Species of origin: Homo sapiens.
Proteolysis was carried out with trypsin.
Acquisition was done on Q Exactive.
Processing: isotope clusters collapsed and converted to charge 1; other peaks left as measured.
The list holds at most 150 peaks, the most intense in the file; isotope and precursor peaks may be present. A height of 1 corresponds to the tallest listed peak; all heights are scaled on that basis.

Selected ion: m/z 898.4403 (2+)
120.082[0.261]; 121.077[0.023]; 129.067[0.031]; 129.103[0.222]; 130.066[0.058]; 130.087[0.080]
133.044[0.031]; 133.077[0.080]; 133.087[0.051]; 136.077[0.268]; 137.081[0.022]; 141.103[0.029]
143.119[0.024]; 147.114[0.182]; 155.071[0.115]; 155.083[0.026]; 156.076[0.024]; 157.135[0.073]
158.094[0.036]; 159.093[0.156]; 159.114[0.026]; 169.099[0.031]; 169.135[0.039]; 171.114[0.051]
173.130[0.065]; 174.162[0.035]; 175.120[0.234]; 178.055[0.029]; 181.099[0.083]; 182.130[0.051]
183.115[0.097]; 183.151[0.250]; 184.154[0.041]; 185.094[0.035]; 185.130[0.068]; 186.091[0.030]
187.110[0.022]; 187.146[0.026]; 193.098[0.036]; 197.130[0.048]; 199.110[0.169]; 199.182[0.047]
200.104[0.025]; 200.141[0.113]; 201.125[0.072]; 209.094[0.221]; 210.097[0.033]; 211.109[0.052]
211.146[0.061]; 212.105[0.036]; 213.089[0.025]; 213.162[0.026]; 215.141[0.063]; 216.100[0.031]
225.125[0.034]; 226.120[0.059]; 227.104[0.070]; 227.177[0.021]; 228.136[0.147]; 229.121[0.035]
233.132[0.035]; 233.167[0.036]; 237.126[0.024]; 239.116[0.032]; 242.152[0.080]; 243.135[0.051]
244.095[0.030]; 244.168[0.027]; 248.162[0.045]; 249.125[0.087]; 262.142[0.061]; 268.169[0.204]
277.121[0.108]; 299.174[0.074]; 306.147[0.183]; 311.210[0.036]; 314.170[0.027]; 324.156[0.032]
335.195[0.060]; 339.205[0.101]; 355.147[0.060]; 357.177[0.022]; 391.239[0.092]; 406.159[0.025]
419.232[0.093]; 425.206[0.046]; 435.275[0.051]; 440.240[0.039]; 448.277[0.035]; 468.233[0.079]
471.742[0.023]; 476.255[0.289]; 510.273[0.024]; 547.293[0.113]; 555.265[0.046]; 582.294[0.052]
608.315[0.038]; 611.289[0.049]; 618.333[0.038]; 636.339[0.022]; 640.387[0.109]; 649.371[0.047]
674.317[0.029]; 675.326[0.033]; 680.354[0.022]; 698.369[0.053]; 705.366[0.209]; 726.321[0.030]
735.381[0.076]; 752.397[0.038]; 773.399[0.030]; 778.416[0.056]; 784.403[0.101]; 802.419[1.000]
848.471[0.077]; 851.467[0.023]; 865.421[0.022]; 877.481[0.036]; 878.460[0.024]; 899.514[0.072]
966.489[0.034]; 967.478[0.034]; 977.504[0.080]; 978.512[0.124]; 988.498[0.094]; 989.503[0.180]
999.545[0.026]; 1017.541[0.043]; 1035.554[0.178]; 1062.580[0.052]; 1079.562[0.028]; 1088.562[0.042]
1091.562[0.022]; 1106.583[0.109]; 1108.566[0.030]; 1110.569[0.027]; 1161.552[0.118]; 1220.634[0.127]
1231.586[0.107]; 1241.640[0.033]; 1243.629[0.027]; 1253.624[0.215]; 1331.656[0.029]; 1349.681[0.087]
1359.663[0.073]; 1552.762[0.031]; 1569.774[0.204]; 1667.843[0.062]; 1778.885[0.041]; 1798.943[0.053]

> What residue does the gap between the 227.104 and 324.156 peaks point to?
They sit 97.052 apart, and that matches proline (P) (residue mass 97.053).

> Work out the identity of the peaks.
147.114 → y(1) +K
248.162 → y(2) +T
335.195 → y(3) +S
448.277 → y(4) +L
608.315 → y(5) +C[+57.0215]
705.366 → y(6) +P
802.419 → y(7) +P
988.498 → y(8) +W
1231.586 → y(11) +AGD
1569.774 → y(15)
227.104 → b(2) +EP
324.156 → b(3) +P
636.339 → b(7)
129.103 → y(1)-H2O
130.087 → y(1)-NH3
784.403 → y(7)-H2O
1552.762 → y(15)-NH3
209.094 → b(2)-H2O
306.147 → b(3)-H2O
419.232 → b(4)-H2O
476.255 → b(5)-H2O
547.293 → b(6)-H2O
618.333 → b(7)-H2O
199.110 → a(2)
200.104 → internal GAA
242.152 → internal LGA
244.095 → internal AGD
268.169 → internal PLG
339.205 → internal PLGA
355.147 → internal PPC[+57.0215]
468.233 → internal PPC[+57.0215]L
555.265 → internal PPC[+57.0215]LS
133.044 → imm(C(cam))
159.093 → imm(W)
210.097 → b(2)-H2O 13C

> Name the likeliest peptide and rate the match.
1. EPPLGAAGDWPPC[+57.0215]LSTK (confidence 0.99)

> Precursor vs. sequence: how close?
Error in ppm: +2.8 (calculated m/z 898.4378).

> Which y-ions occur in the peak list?
y1, y2, y3, y4, y5, y6, y7, y8, y11 and y15.

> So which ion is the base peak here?
The ion observed at m/z 802.419 is y(7). It represents the last 7 residues (PPCLSTK), charge 1+.